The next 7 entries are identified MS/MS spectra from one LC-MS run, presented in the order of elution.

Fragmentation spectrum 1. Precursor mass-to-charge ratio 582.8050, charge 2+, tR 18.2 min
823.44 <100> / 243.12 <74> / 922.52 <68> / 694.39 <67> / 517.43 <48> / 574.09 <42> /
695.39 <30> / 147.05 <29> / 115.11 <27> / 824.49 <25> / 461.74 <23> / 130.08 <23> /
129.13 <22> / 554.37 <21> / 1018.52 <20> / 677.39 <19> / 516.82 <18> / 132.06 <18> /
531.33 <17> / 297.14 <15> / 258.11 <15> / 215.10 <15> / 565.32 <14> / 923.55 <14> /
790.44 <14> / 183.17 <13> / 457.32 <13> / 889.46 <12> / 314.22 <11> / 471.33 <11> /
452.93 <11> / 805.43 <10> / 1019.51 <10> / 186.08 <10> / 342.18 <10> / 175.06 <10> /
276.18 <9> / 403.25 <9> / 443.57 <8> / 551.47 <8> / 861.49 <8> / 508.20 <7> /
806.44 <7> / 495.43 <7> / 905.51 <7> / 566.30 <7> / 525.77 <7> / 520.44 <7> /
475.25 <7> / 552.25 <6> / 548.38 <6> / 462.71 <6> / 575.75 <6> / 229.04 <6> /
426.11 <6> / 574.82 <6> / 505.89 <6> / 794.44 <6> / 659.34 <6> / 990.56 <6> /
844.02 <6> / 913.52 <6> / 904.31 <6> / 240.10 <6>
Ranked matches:
#1 GGQVEYRVEK	99%
Ion assignments:
823.44 <100> (y6+) / 243.12 <74> (b3+) / 922.52 <68> (y7+) / 694.39 <67> (y5+) / 517.43 <48> (?) / 574.09 <42> (precursor-H2O++) /
695.39 <30> (y5+ isotope) / 147.05 <29> (y1+) / 115.11 <27> (b2+) / 824.49 <25> (y6+ isotope) / 461.74 <23> (y7++) / 130.08 <23> (y1-NH3+) /
129.13 <22> (y1-H2O+) / 554.37 <21> (y9++) / 1018.52 <20> (b9+) / 677.39 <19> (y5-NH3+) / 516.82 <18> (?) / 132.06 <18> (?) /
531.33 <17> (y4+) / 297.14 <15> (?) / 258.11 <15> (y2-H2O+) / 215.10 <15> (a3+) / 565.32 <14> (?) / 923.55 <14> (y7+ isotope) /
790.44 <14> (b7+) / 183.17 <13> (?) / 457.32 <13> (?) / 889.46 <12> (b8+) / 314.22 <11> (a4+) / 471.33 <11> (b5+) /
452.93 <11> (y7-H2O++) / 805.43 <10> (y6-H2O+) / 1019.51 <10> (b9+ isotope) / 186.08 <10> (?) / 342.18 <10> (b4+) / 175.06 <10> (?) /
276.18 <9> (y2+) / 403.25 <9> (?) / 443.57 <8> (?) / 551.47 <8> (?) / 861.49 <8> (a8+) / 508.20 <7> (?) /
806.44 <7> (?) / 495.43 <7> (?) / 905.51 <7> (y7-NH3+) / 566.30 <7> (?) / 525.77 <7> (y8++) / 520.44 <7> (?) /
475.25 <7> (?) / 552.25 <6> (?) / 548.38 <6> (?) / 462.71 <6> (?) / 575.75 <6> (?) / 229.04 <6> (?) /
426.11 <6> (?) / 574.82 <6> (?) / 505.89 <6> (?) / 794.44 <6> (?) / 659.34 <6> (?) / 990.56 <6> (a9+) /
844.02 <6> (?) / 913.52 <6> (?) / 904.31 <6> (?) / 240.10 <6> (?)

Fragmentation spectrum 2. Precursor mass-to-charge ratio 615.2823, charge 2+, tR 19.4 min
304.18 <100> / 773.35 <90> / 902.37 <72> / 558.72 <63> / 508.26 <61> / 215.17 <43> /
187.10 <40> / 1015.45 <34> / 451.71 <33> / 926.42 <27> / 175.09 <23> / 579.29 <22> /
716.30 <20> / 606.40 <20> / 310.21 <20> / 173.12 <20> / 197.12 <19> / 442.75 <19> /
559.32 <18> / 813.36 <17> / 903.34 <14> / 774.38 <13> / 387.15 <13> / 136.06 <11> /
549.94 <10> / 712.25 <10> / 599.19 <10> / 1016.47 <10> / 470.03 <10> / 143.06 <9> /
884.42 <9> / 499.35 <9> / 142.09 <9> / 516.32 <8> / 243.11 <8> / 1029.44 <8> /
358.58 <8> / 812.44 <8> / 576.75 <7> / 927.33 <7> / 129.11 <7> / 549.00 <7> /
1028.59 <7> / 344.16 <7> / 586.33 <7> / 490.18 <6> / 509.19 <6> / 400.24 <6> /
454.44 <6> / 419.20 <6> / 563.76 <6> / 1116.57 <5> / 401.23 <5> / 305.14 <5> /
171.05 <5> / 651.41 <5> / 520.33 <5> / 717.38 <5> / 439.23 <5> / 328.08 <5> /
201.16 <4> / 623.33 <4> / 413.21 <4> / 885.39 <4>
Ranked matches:
#1 ITIEGHC[+57.0215]DER	99%
Ion assignments:
304.18 <100> (y2+) / 773.35 <90> (y6+) / 902.37 <72> (y7+) / 558.72 <63> (y9++) / 508.26 <61> (y8++) / 215.17 <43> (b2+) /
187.10 <40> (a2+) / 1015.45 <34> (y8+) / 451.71 <33> (y7++) / 926.42 <27> (b8+) / 175.09 <23> (y1+) / 579.29 <22> (y4+) /
716.30 <20> (y5+) / 606.40 <20> (precursor-H2O++) / 310.21 <20> (b3-H2O+) / 173.12 <20> (?) / 197.12 <19> (b2-H2O+) / 442.75 <19> (y7-H2O++) /
559.32 <18> (?) / 813.36 <17> (?) / 903.34 <14> (y7+ isotope) / 774.38 <13> (y6+ isotope) / 387.15 <13> (y6++) / 136.06 <11> (?) /
549.94 <10> (y9-H2O++) / 712.25 <10> (?) / 599.19 <10> (?) / 1016.47 <10> (y8+ isotope) / 470.03 <10> (?) / 143.06 <9> (?) /
884.42 <9> (y7-H2O+) / 499.35 <9> (y8-H2O++) / 142.09 <9> (?) / 516.32 <8> (?) / 243.11 <8> (?) / 1029.44 <8> (?) /
358.58 <8> (y5++) / 812.44 <8> (?) / 576.75 <7> (?) / 927.33 <7> (b8+ isotope) / 129.11 <7> (?) / 549.00 <7> (?) /
1028.59 <7> (?) / 344.16 <7> (?) / 586.33 <7> (?) / 490.18 <6> (?) / 509.19 <6> (?) / 400.24 <6> (?) /
454.44 <6> (?) / 419.20 <6> (y3+) / 563.76 <6> (?) / 1116.57 <5> (y9+) / 401.23 <5> (?) / 305.14 <5> (?) /
171.05 <5> (?) / 651.41 <5> (b6+) / 520.33 <5> (?) / 717.38 <5> (y5+ isotope) / 439.23 <5> (b4-H2O+) / 328.08 <5> (?) /
201.16 <4> (?) / 623.33 <4> (a6+) / 413.21 <4> (?) / 885.39 <4> (?)

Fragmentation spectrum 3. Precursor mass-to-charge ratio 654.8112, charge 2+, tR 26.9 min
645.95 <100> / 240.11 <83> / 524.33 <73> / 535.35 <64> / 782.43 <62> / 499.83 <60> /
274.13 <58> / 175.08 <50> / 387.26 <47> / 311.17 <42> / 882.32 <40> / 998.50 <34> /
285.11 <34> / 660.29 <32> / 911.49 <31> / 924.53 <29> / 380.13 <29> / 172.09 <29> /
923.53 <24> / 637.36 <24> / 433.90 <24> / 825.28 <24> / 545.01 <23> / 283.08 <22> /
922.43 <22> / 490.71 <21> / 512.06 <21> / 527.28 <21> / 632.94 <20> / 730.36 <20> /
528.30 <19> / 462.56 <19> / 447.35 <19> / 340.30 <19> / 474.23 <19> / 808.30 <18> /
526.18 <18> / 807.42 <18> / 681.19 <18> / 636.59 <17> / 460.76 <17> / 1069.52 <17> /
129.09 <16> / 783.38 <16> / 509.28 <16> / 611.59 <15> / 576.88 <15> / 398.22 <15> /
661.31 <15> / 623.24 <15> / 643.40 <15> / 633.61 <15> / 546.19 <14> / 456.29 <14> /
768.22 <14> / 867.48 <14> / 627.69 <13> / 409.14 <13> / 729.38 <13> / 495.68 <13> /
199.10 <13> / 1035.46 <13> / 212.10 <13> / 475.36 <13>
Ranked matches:
#1 [-17.0265]-QQASEEEHIVR	99%
Ion assignments:
645.95 <100> (precursor-H2O++) / 240.11 <83> (b2+) / 524.33 <73> (y4+) / 535.35 <64> (y9++) / 782.43 <62> (y6+) / 499.83 <60> (y8++) /
274.13 <58> (y2+) / 175.08 <50> (y1+) / 387.26 <47> (y3+) / 311.17 <42> (b3+) / 882.32 <40> (?) / 998.50 <34> (y8+) /
285.11 <34> (?) / 660.29 <32> (?) / 911.49 <31> (y7+) / 924.53 <29> (?) / 380.13 <29> (b4-H2O+) / 172.09 <29> (?) /
923.53 <24> (?) / 637.36 <24> (?) / 433.90 <24> (?) / 825.28 <24> (?) / 545.01 <23> (?) / 283.08 <22> (a3+) /
922.43 <22> (b8+) / 490.71 <21> (?) / 512.06 <21> (?) / 527.28 <21> (b5+) / 632.94 <20> (?) / 730.36 <20> (?) /
528.30 <19> (?) / 462.56 <19> (?) / 447.35 <19> (?) / 340.30 <19> (?) / 474.23 <19> (?) / 808.30 <18> (?) /
526.18 <18> (?) / 807.42 <18> (?) / 681.19 <18> (?) / 636.59 <17> (?) / 460.76 <17> (?) / 1069.52 <17> (y9+) /
129.09 <16> (?) / 783.38 <16> (y6+ isotope) / 509.28 <16> (b5-H2O+ or b9-H2O++) / 611.59 <15> (?) / 576.88 <15> (?) / 398.22 <15> (b4+) /
661.31 <15> (?) / 623.24 <15> (?) / 643.40 <15> (?) / 633.61 <15> (?) / 546.19 <14> (?) / 456.29 <14> (y7++) /
768.22 <14> (b7-NH3+) / 867.48 <14> (?) / 627.69 <13> (?) / 409.14 <13> (?) / 729.38 <13> (?) / 495.68 <13> (?) /
199.10 <13> (?) / 1035.46 <13> (b9+) / 212.10 <13> (a2+) / 475.36 <13> (?)

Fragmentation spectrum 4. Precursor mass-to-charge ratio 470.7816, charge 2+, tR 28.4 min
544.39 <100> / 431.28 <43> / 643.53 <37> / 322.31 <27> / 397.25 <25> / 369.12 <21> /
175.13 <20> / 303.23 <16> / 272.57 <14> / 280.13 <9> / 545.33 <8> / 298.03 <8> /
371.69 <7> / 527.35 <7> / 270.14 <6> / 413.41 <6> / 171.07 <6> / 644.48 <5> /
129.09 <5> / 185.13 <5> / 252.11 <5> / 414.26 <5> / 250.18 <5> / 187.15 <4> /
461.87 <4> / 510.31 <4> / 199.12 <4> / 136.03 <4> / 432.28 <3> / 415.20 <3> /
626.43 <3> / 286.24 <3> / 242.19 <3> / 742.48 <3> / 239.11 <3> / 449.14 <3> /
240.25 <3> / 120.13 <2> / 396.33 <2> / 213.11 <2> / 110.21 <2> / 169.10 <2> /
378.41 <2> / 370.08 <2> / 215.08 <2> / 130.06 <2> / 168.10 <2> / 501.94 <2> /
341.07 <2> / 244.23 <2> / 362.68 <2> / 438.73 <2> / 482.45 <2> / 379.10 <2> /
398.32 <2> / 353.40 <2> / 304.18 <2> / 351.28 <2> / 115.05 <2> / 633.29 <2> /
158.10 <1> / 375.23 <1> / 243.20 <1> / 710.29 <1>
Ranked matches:
#1 [-17.0265]-QSVVLQKR	99%
Ion assignments:
544.39 <100> (y4+) / 431.28 <43> (y3+) / 643.53 <37> (y5+) / 322.31 <27> (y5++) / 397.25 <25> (b4+) / 369.12 <21> (?) /
175.13 <20> (y1+) / 303.23 <16> (y2+) / 272.57 <14> (y4++) / 280.13 <9> (b3-H2O+) / 545.33 <8> (y4+ isotope) / 298.03 <8> (b3+) /
371.69 <7> (?) / 527.35 <7> (y4-NH3+) / 270.14 <6> (a3+) / 413.41 <6> (?) / 171.07 <6> (a2+) / 644.48 <5> (y5+ isotope) /
129.09 <5> (?) / 185.13 <5> (?) / 252.11 <5> (?) / 414.26 <5> (?) / 250.18 <5> (?) / 187.15 <4> (?) /
461.87 <4> (precursor-H2O++) / 510.31 <4> (b5+) / 199.12 <4> (b2+) / 136.03 <4> (?) / 432.28 <3> (y3+ isotope) / 415.20 <3> (?) /
626.43 <3> (y5-NH3+) / 286.24 <3> (y2-NH3+) / 242.19 <3> (?) / 742.48 <3> (y6+) / 239.11 <3> (?) / 449.14 <3> (?) /
240.25 <3> (?) / 120.13 <2> (?) / 396.33 <2> (?) / 213.11 <2> (?) / 110.21 <2> (?) / 169.10 <2> (?) /
378.41 <2> (?) / 370.08 <2> (?) / 215.08 <2> (?) / 130.06 <2> (?) / 168.10 <2> (?) / 501.94 <2> (?) /
341.07 <2> (?) / 244.23 <2> (?) / 362.68 <2> (?) / 438.73 <2> (?) / 482.45 <2> (?) / 379.10 <2> (?) /
398.32 <2> (b4+ isotope) / 353.40 <2> (?) / 304.18 <2> (?) / 351.28 <2> (?) / 115.05 <2> (?) / 633.29 <2> (?) /
158.10 <1> (?) / 375.23 <1> (?) / 243.20 <1> (?) / 710.29 <1> (?)

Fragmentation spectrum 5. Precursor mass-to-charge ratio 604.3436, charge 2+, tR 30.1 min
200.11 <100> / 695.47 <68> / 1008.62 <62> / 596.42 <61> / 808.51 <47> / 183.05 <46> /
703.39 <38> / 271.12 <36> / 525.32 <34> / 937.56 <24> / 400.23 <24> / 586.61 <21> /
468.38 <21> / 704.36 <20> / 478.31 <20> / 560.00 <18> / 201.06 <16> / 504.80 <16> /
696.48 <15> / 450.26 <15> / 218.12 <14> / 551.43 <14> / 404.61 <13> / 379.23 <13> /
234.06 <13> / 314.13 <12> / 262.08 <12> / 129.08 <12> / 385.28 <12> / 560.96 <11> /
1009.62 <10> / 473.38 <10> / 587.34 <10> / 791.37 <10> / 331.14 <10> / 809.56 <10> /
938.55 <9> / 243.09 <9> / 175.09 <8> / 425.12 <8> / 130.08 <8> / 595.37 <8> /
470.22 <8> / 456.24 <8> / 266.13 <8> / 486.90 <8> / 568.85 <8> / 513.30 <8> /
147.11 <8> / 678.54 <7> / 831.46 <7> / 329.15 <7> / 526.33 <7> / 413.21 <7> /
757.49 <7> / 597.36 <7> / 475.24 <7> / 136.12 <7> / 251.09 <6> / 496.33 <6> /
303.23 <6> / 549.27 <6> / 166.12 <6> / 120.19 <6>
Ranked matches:
#1 AQAELVAGHIAK	99%
Ion assignments:
200.11 <100> (b2+) / 695.47 <68> (y7+) / 1008.62 <62> (y10+) / 596.42 <61> (y6+) / 808.51 <47> (y8+) / 183.05 <46> (b2-NH3+) /
703.39 <38> (?) / 271.12 <36> (b3+) / 525.32 <34> (y5+) / 937.56 <24> (y9+) / 400.23 <24> (b4+) / 586.61 <21> (?) /
468.38 <21> (y4+) / 704.36 <20> (?) / 478.31 <20> (?) / 560.00 <18> (?) / 201.06 <16> (?) / 504.80 <16> (y10++) /
696.48 <15> (y7+ isotope) / 450.26 <15> (y4-H2O+) / 218.12 <14> (y2+) / 551.43 <14> (?) / 404.61 <13> (?) / 379.23 <13> (?) /
234.06 <13> (?) / 314.13 <12> (y3-NH3+) / 262.08 <12> (?) / 129.08 <12> (y1-H2O+) / 385.28 <12> (?) / 560.96 <11> (?) /
1009.62 <10> (y10+ isotope) / 473.38 <10> (?) / 587.34 <10> (?) / 791.37 <10> (?) / 331.14 <10> (y3+) / 809.56 <10> (y8+ isotope) /
938.55 <9> (y9+ isotope) / 243.09 <9> (a3+) / 175.09 <8> (?) / 425.12 <8> (?) / 130.08 <8> (?) / 595.37 <8> (?) /
470.22 <8> (?) / 456.24 <8> (?) / 266.13 <8> (?) / 486.90 <8> (?) / 568.85 <8> (y11++) / 513.30 <8> (b5+) /
147.11 <8> (y1+) / 678.54 <7> (y7-NH3+) / 831.46 <7> (?) / 329.15 <7> (?) / 526.33 <7> (y5+ isotope) / 413.21 <7> (?) /
757.49 <7> (?) / 597.36 <7> (y6+ isotope) / 475.24 <7> (?) / 136.12 <7> (?) / 251.09 <6> (?) / 496.33 <6> (?) /
303.23 <6> (?) / 549.27 <6> (?) / 166.12 <6> (?) / 120.19 <6> (?)

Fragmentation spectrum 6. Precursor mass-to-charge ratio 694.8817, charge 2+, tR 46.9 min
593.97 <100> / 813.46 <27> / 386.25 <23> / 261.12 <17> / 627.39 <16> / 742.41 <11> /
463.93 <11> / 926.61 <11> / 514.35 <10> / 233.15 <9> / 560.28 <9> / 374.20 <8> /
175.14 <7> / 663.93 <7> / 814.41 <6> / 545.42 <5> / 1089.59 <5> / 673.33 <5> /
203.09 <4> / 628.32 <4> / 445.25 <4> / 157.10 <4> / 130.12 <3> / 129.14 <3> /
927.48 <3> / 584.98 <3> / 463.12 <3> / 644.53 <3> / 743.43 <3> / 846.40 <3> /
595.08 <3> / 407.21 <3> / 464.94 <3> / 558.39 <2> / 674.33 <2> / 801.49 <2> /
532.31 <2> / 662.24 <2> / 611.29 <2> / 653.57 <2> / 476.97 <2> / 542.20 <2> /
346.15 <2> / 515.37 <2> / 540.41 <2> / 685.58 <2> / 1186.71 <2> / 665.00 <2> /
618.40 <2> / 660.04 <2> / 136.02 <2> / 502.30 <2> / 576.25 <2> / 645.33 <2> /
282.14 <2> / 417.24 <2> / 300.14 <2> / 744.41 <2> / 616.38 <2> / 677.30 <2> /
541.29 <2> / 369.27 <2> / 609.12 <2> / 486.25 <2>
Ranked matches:
#1 TTPYIADLKPGGR	99%
Ion assignments:
593.97 <100> (y11++) / 813.46 <27> (y8+) / 386.25 <23> (y4+) / 261.12 <17> (?) / 627.39 <16> (y6+) / 742.41 <11> (y7+) /
463.93 <11> (y9++) / 926.61 <11> (y9+) / 514.35 <10> (y5+) / 233.15 <9> (?) / 560.28 <9> (?) / 374.20 <8> (?) /
175.14 <7> (?) / 663.93 <7> (?) / 814.41 <6> (y8+ isotope) / 545.42 <5> (y10++) / 1089.59 <5> (y10+) / 673.33 <5> (?) /
203.09 <4> (b2+) / 628.32 <4> (y6+ isotope) / 445.25 <4> (b4-H2O+) / 157.10 <4> (y1-H2O+) / 130.12 <3> (?) / 129.14 <3> (?) /
927.48 <3> (y9+ isotope) / 584.98 <3> (?) / 463.12 <3> (b4+) / 644.53 <3> (y12++) / 743.43 <3> (y7+ isotope) / 846.40 <3> (?) /
595.08 <3> (?) / 407.21 <3> (y8++) / 464.94 <3> (?) / 558.39 <2> (b5-H2O+) / 674.33 <2> (?) / 801.49 <2> (?) /
532.31 <2> (?) / 662.24 <2> (?) / 611.29 <2> (?) / 653.57 <2> (?) / 476.97 <2> (?) / 542.20 <2> (?) /
346.15 <2> (?) / 515.37 <2> (y5+ isotope) / 540.41 <2> (?) / 685.58 <2> (?) / 1186.71 <2> (?) / 665.00 <2> (?) /
618.40 <2> (?) / 660.04 <2> (?) / 136.02 <2> (?) / 502.30 <2> (?) / 576.25 <2> (b5+) / 645.33 <2> (?) /
282.14 <2> (b3-H2O+) / 417.24 <2> (?) / 300.14 <2> (b3+) / 744.41 <2> (?) / 616.38 <2> (?) / 677.30 <2> (?) /
541.29 <2> (?) / 369.27 <2> (?) / 609.12 <2> (?) / 486.25 <2> (?)

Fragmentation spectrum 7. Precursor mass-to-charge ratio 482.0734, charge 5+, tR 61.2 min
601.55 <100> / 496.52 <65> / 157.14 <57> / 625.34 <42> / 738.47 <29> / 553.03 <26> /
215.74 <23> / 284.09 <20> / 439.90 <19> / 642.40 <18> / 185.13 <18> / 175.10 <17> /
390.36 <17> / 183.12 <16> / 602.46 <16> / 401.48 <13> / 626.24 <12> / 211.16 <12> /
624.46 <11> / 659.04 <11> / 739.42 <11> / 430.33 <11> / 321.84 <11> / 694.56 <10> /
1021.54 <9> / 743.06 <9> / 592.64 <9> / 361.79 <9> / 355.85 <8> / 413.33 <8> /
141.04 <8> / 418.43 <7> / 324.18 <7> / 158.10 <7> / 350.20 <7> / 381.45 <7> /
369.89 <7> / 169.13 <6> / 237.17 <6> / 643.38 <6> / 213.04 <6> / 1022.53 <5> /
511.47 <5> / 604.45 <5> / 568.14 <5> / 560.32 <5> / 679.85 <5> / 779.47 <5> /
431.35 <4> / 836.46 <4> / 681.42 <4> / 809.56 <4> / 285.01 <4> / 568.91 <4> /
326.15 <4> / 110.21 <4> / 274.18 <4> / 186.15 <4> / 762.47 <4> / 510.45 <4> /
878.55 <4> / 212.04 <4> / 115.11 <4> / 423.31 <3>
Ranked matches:
#1 ALGGAARPDLPADPIIVHPDVRR	99%
Ion assignments:
601.55 <100> (y10++) / 496.52 <65> (y8++) / 157.14 <57> (a2+ or y1-H2O+) / 625.34 <42> (y5-NH3+) / 738.47 <29> (?) / 553.03 <26> (y9++) /
215.74 <23> (y3++) / 284.09 <20> (?) / 439.90 <19> (y7++ or y11+++) / 642.40 <18> (y5+) / 185.13 <18> (b2+) / 175.10 <17> (y1+) /
390.36 <17> (y6++) / 183.12 <16> (?) / 602.46 <16> (?) / 401.48 <13> (?) / 626.24 <12> (y5-NH3+ isotope) / 211.16 <12> (?) /
624.46 <11> (y5-H2O+) / 659.04 <11> (y11++) / 739.42 <11> (?) / 430.33 <11> (y3+) / 321.84 <11> (y5++) / 694.56 <10> (y12++ or b8+) /
1021.54 <9> (?) / 743.06 <9> (y13++) / 592.64 <9> (?) / 361.79 <9> (?) / 355.85 <8> (?) / 413.33 <8> (?) /
141.04 <8> (?) / 418.43 <7> (?) / 324.18 <7> (?) / 158.10 <7> (?) / 350.20 <7> (?) / 381.45 <7> (?) /
369.89 <7> (?) / 169.13 <6> (?) / 237.17 <6> (?) / 643.38 <6> (y5+ isotope) / 213.04 <6> (?) / 1022.53 <5> (?) /
511.47 <5> (?) / 604.45 <5> (?) / 568.14 <5> (?) / 560.32 <5> (?) / 679.85 <5> (?) / 779.47 <5> (y6+) /
431.35 <4> (y3+ isotope) / 836.46 <4> (?) / 681.42 <4> (?) / 809.56 <4> (b9+) / 285.01 <4> (?) / 568.91 <4> (?) /
326.15 <4> (?) / 110.21 <4> (imm H) / 274.18 <4> (?) / 186.15 <4> (?) / 762.47 <4> (y6-NH3+) / 510.45 <4> (b11++) /
878.55 <4> (y7+) / 212.04 <4> (?) / 115.11 <4> (?) / 423.31 <3> (b6-H2O+)

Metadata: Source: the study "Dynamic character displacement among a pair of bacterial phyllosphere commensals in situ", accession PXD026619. Organisms in this study: Rhizobium sp. Leaf68 and Sphingomonas sp. Leaf257. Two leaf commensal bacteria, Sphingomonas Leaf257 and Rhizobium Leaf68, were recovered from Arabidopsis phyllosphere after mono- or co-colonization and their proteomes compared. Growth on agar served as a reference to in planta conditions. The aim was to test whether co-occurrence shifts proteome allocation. Proteins were subjected to digestion with trypsin. Acquired on Orbitrap Fusion with HCD. Fragment m/z values are accurate only to about 0.5.